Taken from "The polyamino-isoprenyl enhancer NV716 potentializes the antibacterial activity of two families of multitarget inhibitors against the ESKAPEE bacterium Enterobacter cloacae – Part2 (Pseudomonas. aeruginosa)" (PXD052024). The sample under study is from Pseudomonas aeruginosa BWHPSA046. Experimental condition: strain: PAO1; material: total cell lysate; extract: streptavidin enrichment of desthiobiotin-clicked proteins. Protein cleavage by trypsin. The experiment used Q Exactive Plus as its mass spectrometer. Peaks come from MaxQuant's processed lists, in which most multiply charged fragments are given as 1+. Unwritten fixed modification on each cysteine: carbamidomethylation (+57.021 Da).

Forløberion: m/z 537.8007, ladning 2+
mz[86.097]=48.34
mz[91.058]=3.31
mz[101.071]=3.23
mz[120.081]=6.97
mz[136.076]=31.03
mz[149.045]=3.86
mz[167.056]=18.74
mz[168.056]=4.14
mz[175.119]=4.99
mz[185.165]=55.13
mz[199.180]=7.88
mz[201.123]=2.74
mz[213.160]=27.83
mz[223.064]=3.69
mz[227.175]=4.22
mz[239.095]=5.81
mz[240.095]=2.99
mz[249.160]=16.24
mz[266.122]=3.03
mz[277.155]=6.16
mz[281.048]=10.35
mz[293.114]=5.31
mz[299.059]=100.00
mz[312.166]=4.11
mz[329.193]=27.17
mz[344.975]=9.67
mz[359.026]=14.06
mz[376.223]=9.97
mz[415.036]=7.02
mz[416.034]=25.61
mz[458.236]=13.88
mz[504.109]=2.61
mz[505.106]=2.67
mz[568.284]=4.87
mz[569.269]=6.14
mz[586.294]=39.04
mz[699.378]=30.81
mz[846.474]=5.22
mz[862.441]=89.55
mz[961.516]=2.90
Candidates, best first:
  LVYLQEPGR (0.99)
Mods: none
Matched intensity: 63%
Backbone bonds with an ion: 7 of 8
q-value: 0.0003
Order taken from the database: P7-G8
Explained peaks:
immonium L/I: 86.10
immonium Q: 101.07
immonium Y: 136.08
y1: 175.12
a2: 185.17
b2: 213.16
internal YL-CO: 249.16
internal YL: 277.16
y3-NH3: 312.17
y3: 329.19
b3: 376.22
y4: 458.24
y5-H2O: 568.28
y5-NH3: 569.27
y5: 586.29
y6: 699.38
y7: 862.44
y8: 961.52